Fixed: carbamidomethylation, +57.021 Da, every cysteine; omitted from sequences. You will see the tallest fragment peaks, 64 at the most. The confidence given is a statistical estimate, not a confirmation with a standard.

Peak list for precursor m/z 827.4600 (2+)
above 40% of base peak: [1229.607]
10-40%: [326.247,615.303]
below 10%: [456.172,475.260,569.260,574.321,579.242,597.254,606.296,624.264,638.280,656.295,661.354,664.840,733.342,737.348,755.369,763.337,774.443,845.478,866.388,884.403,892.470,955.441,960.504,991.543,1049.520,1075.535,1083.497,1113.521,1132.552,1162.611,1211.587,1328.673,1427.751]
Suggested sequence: LLVVPGDDALSVEAQK
Probability: 0.99
Alternatives: n/a
Elemental formula: C73H124N18O25
Calculated mass: 1652.8985 Da
Mass error: +4.2 ppm
Explained intensity: 84%
Backbone bonds with an ion: 11 of 15
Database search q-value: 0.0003
Stretches of unproven order: E13-K16
Annotation: 326.247 = b3 | 456.172 = int PGDDA | 475.260 = y4 | 569.260 = int PGDDAL | 574.321 = y5 | 606.296 = y12-H2O^2+ | 615.303 = y12^2+ | 661.354 = y6 | 664.840 = y13^2+ | 774.443 = y7 | 845.478 = y8 | 960.504 = y9 | 1075.535 = y10 | 1132.552 = y11 | 1211.587 = y12-H2O | 1229.607 = y12 | 1328.673 = y13 | 1427.751 = y14

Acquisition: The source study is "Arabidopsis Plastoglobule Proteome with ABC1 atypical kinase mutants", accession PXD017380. The sample originates from Arabidopsis thaliana. Sample details: strain: Col-0; time: 2.5 weeks growth; medium: soil, 16 hour photoperiod. The proteins had been digested by trypsin. Tandem mass spectra were obtained on Q Exactive.